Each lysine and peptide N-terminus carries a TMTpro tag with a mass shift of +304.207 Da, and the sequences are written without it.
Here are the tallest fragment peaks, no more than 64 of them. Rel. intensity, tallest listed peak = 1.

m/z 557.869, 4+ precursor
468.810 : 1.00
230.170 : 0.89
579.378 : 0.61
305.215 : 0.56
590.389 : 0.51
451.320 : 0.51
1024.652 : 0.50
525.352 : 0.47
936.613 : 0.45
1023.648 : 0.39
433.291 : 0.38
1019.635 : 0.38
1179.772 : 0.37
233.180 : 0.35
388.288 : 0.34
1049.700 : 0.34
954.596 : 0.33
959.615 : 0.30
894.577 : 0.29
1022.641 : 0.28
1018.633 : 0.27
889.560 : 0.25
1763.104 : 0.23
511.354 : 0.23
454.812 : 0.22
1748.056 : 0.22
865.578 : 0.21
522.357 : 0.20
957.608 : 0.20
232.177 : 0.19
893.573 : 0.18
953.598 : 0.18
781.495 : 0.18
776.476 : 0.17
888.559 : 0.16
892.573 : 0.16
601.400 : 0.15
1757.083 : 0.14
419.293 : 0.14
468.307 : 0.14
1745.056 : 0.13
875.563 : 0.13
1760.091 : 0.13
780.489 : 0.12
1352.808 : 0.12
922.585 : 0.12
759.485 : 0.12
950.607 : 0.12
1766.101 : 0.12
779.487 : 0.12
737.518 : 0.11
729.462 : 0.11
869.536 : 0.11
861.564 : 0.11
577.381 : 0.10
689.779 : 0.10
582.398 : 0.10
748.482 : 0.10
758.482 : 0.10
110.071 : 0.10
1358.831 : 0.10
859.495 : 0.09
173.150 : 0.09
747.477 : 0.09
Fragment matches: 451.320 = y(1) | 522.357 = y(2) | 579.378 = y(3) | 1179.772 = y(6) | 590.389 = y(6)^2 | 737.518 = b(1) | 865.578 = b(3) | 433.291 = b(3)^2 | 936.613 = b(4) | 468.810 = b(4)^2 | 1049.700 = b(5) | 525.352 = b(5)^2 | 601.400 = internal PAK | 729.462 = internal PAKGA | 305.215 = intact tag
Proposed sequence: KGAAIPAKGAK [confident]
Explained intensity: 38%
Backbone bonds with an ion: 7 of 10
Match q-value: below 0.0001
Protein: Nucleolin (NCL, P19338)
Position in protein: 125-135
Order taken from the database: G2-A3, P6-K8

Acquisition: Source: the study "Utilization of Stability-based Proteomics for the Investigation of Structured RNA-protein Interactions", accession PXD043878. The sample derives from Homo sapiens. Digestion of the proteins employed trypsin. Acquired on Orbitrap Exploris 480 with HCD.